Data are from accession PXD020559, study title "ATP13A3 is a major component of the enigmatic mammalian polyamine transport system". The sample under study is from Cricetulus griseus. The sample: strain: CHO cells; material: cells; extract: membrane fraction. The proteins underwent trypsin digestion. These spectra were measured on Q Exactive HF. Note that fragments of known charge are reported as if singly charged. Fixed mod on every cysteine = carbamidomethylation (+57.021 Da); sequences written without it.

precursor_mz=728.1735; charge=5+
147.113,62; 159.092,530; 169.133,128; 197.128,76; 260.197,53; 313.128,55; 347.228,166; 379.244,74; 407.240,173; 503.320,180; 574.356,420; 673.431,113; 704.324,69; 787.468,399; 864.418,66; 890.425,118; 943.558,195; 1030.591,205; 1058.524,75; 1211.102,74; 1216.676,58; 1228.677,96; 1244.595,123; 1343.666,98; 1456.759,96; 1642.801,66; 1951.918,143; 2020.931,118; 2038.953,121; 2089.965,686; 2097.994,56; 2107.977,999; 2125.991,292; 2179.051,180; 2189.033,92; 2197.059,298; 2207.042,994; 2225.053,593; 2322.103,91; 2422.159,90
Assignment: LGVHPLSCHGWVLGEHGDSSVPVWSGVNVAGVSLK
Estimated confidence: almost certain, 99%
PTMs: only the fixed ones | Precursor error: +0.1 ppm | Neutral mass: 3635.831 Da | Stretches of unproven order: L1-H4, P5-G10, G14-E15, H16-D18, G26-V27, G31-V32
Identified fragments:
147.113,62 y1; 159.092,530 W immonium; 169.133,128 int. VP-CO; 197.128,76 int. VP; 260.197,53 y2; 313.128,55 n/a; 347.228,166 y3; 379.244,74 a4; 407.240,173 b4; 503.320,180 y5; 574.356,420 y6; 673.431,113 y7; 704.324,69 n/a; 787.468,399 y8; 864.418,66 n/a; 890.425,118 n/a; 943.558,195 y10; 1030.591,205 y11; 1058.524,75 b10; 1211.102,74 b23 2+; 1216.676,58 y12; 1228.677,96 n/a; 1244.595,123 b11; 1343.666,98 b12; 1456.759,96 b13; 1642.801,66 b15; 1951.918,143 b18; 2020.931,118 b19-H2O; 2038.953,121 b19; 2089.965,686 n/a; 2097.994,56 a20; 2107.977,999 b20-H2O; 2125.991,292 b20; 2179.051,180 n/a; 2189.033,92 n/a; 2197.059,298 a21; 2207.042,994 b21-H2O; 2225.053,593 b21; 2322.103,91 b22; 2422.159,90 n/a